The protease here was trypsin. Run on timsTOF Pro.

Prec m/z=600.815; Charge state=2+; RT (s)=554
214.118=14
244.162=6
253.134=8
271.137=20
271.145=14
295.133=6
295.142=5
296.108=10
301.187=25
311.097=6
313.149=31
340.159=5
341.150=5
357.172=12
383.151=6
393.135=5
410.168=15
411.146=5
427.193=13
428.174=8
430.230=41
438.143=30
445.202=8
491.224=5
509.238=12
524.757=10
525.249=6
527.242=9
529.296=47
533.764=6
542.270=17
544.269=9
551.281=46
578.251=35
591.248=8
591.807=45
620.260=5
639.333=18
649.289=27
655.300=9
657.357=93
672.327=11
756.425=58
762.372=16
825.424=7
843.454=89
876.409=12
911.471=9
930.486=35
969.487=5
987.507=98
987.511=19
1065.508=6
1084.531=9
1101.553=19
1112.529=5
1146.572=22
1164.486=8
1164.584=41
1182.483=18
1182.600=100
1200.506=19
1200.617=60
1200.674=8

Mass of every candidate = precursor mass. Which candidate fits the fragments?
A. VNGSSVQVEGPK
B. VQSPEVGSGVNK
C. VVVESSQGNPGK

Option: A; peptide: VNGSSVQVEGPK. Ion types: b and y; matched: 16 for A, 2 for B and 3 for C.

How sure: 0.99
What each peak is:
657.36,y6
843.45,y8
1200.62,prec
756.43,y7
529.30,y5
551.28,y11^2
591.81,prec-18^2
430.23,y4
930.49,y9
301.19,y3
271.14,b3
1101.55,y11
987.51,y10
542.27,y11-18^2
214.12,b2
427.19,b5-18
672.33,b7
544.27,b6
527.24,b6-17
655.30,b7-17
1084.53,y11-17
445.20,b5
428.17,b5-17
244.16,y2
969.49,y10-18
340.16,b4-18
341.15,b4-17
Probable second peptide in the scan: C[Carbamidomethyl]YNLASNSDR/2 at m/z 600.26, with b3 438.14, y4 491.22, y5 578.25, y6 649.29, y7 762.37, y8 876.41